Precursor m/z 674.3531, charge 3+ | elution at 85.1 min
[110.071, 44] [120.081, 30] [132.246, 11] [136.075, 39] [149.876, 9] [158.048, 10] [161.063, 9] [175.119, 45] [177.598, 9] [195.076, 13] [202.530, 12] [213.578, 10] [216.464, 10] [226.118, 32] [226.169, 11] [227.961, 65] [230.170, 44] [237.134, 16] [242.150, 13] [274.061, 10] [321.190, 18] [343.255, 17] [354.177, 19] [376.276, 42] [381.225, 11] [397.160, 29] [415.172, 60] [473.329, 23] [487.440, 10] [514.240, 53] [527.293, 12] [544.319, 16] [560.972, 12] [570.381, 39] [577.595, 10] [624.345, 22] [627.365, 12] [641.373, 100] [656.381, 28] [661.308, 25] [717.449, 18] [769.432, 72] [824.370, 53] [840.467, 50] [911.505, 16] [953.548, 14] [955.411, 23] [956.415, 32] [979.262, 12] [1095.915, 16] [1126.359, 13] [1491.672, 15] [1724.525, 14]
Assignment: NYHVFYMLLAGAPQQLR
Estimated probability: 0.99
Mass error: +1.1 ppm | Bond coverage: 11 of 16 | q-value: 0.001 | Protein match: Myosin heavy chain 95F (jar, Q01989) | Location: 244-260
Assignments:
110.071 immonium H
120.081 immonium F
136.075 immonium Y
175.119 y1
226.118 int(PQ)
237.134 int(HV)
242.150 int(QL)
321.190 y5^2+
354.177 int(PQQ)
397.160 b3-H2O
415.172 b3
514.240 b4
527.293 y4-NH3
544.319 y4
624.345 y5-NH3
641.373 y5
661.308 b5
769.432 y7
824.370 b6
840.467 y8
953.548 y9
955.411 b7

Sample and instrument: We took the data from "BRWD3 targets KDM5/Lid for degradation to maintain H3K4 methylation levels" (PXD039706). The sample was prepared from Drosophila melanogaster. Proteins were digested with trypsin. Instrument used: Orbitrap Fusion. Fragmentation used: HCD.